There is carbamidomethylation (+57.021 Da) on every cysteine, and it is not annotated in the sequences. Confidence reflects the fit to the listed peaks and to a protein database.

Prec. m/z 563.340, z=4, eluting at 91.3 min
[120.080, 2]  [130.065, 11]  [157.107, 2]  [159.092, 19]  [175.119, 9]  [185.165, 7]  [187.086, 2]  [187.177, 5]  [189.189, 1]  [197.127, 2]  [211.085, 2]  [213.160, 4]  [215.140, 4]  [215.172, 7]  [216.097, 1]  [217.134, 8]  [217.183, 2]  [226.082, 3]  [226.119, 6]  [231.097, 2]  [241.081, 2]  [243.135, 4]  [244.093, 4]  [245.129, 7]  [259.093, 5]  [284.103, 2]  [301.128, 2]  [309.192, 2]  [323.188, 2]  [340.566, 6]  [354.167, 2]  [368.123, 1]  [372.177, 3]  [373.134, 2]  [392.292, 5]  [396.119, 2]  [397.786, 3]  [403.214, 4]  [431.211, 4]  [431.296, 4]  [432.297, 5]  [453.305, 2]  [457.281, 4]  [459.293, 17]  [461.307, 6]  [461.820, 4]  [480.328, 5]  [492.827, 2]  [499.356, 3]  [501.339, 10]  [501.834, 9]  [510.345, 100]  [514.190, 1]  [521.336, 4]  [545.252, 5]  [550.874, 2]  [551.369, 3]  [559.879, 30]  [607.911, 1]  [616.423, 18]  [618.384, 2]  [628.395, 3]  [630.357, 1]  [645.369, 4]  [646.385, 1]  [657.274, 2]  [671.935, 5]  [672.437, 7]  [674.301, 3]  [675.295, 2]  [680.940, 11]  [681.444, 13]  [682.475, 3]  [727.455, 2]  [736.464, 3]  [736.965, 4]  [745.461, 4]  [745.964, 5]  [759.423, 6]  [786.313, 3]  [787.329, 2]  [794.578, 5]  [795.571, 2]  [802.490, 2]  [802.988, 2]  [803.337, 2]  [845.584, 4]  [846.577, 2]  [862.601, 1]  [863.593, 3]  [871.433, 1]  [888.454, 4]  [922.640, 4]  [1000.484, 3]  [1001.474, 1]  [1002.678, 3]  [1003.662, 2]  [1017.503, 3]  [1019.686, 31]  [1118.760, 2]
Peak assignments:
120.080,imm(F)
157.107,y1-18
159.092,imm(W)
175.119,y1
185.165,int. IV-28
189.189,a2
197.127,int. VP
213.160,int. IV
215.140,int. EI-28
216.097,int. NE-28
217.134,int. PF-28
217.183,b2
226.082,int. NE-18
226.119,int. PQ
231.097,int. EE-28
241.081,int. EE-18
243.135,int. EI
244.093,int. NE
245.129,int. PF
259.093,int. EE
301.128,int. WN
340.566,y8^3
354.167,int. EEI-18
372.177,int. EEI
373.134,int. NEE
392.292,y3
397.786,y6^2
431.211,int. PFW
453.305,y7-17^2
461.307,b4
461.820,y7^2
499.356,int. PQIK[+32.0564]
501.339,y8-18^2
501.834,y8-17^2
510.345,y8^2
521.336,y4
545.252,int. PFWN
550.874,y9-18^2
551.369,y9-17^2
559.879,y9^2
607.911,y10-17^2
616.423,y10^2
628.395,int. PQIK[+32.0564]E
646.385,y15^3
671.935,y11-18^2
672.437,y11-17^2
680.940,y11^2
681.444,y11^2 M+1
736.464,y12-18^2
736.965,y12-18^2 M+1
745.461,y12^2
745.964,y12^2 M+1
794.578,y6
802.490,y13^2
802.988,y13^2 M+1
803.337,int. PFWNEE
922.640,y7
1019.686,y8
1118.760,y9
Proposed peptides:
1) [+32.0564]-ALPFWNEEIVPQIK[+32.0564]EGK[+32.0564]R | probable
Modified residues: a deuterated dimethyl label on the N-terminus, a deuterated dimethyl label on K14 and a deuterated dimethyl label on K17; Chemical formula: C106H156[2H]12N26O27; Theoretical neutral mass: 2249.3325 Da; Intensity explained: 75%; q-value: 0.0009; Protein match: Phosphoglycerate mutase 1 (Pgam1, Q9DBJ1); Residues: 163-180

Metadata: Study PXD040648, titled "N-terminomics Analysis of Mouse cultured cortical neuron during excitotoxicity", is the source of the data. The biological source of the sample is Mus musculus. The sample: strain: C57BL/6; material: primary cortical neurons (embryonic, 7 days in vitro); medium: neurobasal medium with B27; extract: N-terminal peptide enrichment (TAILS); fraction: fraction 2. Peptides were generated by digestion with trypsin. How were the spectra acquired? On LTQ Orbitrap, using HCD.